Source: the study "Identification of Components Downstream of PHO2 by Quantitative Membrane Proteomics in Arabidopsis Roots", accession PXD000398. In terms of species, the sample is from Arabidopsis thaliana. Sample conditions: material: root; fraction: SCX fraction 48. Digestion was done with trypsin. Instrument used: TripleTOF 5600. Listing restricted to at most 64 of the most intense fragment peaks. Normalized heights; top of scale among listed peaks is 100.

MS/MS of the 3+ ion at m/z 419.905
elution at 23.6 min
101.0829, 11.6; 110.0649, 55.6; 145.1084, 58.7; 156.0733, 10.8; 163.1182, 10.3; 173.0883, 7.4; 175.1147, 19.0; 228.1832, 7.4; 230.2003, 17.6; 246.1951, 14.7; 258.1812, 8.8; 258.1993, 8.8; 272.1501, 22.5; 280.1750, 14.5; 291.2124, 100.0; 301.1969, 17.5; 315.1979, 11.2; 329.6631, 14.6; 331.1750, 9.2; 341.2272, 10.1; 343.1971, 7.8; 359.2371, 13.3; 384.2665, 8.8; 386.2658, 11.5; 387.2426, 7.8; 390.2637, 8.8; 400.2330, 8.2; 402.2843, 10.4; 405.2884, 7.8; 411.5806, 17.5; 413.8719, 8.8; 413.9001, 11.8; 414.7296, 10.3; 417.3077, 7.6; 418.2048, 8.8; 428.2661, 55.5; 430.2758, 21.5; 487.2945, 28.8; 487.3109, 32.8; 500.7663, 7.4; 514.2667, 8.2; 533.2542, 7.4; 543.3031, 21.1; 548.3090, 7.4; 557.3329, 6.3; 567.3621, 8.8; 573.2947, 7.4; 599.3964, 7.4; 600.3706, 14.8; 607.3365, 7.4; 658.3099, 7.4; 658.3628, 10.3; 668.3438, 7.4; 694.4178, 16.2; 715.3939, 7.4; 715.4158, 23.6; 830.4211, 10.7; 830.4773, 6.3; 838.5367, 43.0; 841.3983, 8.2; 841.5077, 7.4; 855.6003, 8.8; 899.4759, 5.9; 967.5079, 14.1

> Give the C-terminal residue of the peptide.
That is lysine (K).

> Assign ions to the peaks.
[(291.2124, "y1"), (428.2661, "y2"), (543.3031, "y3"), (272.1501, "y3++"), (658.3099, "y4"), (329.6631, "y4++"), (899.4759, "y7"), (500.7663, "y8++"), (359.2371, "b2"), (430.2758, "b3"), (487.2945, "b4"), (600.3706, "b5"), (715.4158, "b6"), (830.4211, "b7"), (967.5079, "b8"), (341.2272, "b2-H2O"), (230.2003, "a1"), (402.2843, "a3"), (413.9001, "p-H2O+++"), (343.1971, "int TAGI"), (145.1084, "intact tag")]

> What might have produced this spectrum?
[+144.1021]-LTAGIDDHK[+144.1021], probability 0.99

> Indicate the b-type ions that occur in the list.
b2, b3, b4, b5, b6, b7 and b8.

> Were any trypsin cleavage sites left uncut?
Zero missed sites.

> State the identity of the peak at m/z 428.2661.
m/z 428.2661 is due to y2, that is, the last 2 residues (HK), charge 1+.

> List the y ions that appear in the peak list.
y1, y2, y3, y4, y7 and y8.